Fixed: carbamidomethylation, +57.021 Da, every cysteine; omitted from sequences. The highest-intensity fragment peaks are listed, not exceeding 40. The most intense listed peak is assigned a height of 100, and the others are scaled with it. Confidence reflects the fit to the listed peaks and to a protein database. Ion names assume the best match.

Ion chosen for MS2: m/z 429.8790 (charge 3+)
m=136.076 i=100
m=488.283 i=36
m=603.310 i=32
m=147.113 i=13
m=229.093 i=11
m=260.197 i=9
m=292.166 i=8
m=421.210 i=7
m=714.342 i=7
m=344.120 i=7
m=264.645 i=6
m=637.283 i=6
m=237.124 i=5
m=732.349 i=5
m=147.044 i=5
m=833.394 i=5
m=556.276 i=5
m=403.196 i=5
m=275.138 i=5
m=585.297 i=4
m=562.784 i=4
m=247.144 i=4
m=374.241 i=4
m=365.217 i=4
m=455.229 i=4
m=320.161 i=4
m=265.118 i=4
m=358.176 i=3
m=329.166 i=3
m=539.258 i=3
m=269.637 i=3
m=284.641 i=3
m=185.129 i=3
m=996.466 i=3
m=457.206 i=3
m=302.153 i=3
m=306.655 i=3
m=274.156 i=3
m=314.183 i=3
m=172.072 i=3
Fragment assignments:
147.113: y1
260.197: y2
374.241: y3
488.283: y5
603.310: y6
732.349: y7
833.394: y8
996.466: y9
562.784: y10++
292.166: b2
455.229: b3
556.276: b4
585.297: y6-H2O
714.342: y7-H2O
274.156: b2-H2O
275.138: b2-NH3
269.637: b4-H2O++
172.072: int. GN
229.093: int. GGN
237.124: int. YT-CO
265.118: int. YT
344.120: int. DGGN
136.076: imm(Y)
Best hit: YKYTEDGGNLK
Assignment confidence: 99%
Molecular formula: C57H86N14O20 | Taxon: Ramazzottius varieornatus | Neutral mass: 1286.615 Da

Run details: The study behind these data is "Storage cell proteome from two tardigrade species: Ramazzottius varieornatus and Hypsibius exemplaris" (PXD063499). The study's record names Ramazzottius varieornatus and Hypsibius exemplaris. Recorded for this sample: material: storage cells; treatment: starved 48 h. The proteins had been digested by trypsin. Which instrument and fragmentation? Orbitrap Exploris 480 and HCD.